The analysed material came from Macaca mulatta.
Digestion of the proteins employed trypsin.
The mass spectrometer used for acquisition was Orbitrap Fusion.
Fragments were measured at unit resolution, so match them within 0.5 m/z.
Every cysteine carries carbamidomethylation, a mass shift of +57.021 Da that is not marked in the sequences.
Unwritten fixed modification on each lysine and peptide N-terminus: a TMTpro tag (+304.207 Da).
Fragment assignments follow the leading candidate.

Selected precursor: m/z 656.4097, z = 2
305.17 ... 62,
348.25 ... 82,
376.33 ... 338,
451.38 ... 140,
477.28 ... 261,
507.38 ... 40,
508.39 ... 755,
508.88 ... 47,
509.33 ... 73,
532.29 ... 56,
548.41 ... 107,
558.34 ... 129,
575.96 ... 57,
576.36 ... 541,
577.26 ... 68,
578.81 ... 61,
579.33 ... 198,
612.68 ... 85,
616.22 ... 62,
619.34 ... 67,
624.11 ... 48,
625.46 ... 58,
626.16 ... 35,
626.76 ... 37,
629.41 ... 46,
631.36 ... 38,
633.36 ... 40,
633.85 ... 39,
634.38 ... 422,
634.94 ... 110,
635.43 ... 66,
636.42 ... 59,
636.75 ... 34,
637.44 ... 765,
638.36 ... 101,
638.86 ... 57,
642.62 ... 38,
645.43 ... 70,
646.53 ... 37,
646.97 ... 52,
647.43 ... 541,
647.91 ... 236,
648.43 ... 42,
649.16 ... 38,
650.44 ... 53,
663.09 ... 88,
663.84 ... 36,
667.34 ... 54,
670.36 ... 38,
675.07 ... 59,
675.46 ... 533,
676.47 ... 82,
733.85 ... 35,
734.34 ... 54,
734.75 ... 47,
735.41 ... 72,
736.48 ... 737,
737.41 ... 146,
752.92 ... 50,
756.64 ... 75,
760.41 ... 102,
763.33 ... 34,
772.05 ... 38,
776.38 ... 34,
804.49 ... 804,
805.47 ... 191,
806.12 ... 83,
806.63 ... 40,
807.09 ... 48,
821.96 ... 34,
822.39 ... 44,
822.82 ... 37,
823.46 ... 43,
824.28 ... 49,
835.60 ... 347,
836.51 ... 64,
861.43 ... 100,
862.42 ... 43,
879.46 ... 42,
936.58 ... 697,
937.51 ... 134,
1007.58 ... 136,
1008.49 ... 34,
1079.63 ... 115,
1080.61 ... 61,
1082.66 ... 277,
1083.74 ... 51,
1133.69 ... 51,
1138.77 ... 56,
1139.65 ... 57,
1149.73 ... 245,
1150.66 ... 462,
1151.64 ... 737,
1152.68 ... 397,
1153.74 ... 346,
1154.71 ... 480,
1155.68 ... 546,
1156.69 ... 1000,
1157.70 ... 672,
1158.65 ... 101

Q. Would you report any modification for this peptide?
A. Modifications to report: none.

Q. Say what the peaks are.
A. {"451.38": "y1", "508.39": "y2", "637.44": "y3", "736.48": "y4", "835.60": "y5", "936.58": "y6", "376.33": "b1", "477.28": "b2", "576.36": "b3", "675.46": "b4", "804.49": "b5", "861.43": "b6", "558.34": "b3-H2O", "348.25": "a1", "548.41": "a3", "647.43": "p-H2O 2+", "577.26": "b3 isotope", "638.36": "y3 isotope", "676.47": "b4 isotope", "737.41": "y4 isotope", "805.47": "b5 isotope", "836.51": "y5 isotope", "862.42": "b6 isotope", "937.51": "y6 isotope"}

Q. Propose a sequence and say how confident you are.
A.
#1 ATVVEGK (0.99)

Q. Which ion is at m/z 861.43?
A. The annotation at m/z 861.43 is b6, which stands for the first 6 residues (ATVVEG), charge 1+.

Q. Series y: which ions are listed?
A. y1, y2, y3, y4, y5 and y6.

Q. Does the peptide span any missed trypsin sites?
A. Missed cleavages: none.

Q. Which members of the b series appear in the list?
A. b1, b2, b3, b4, b5 and b6.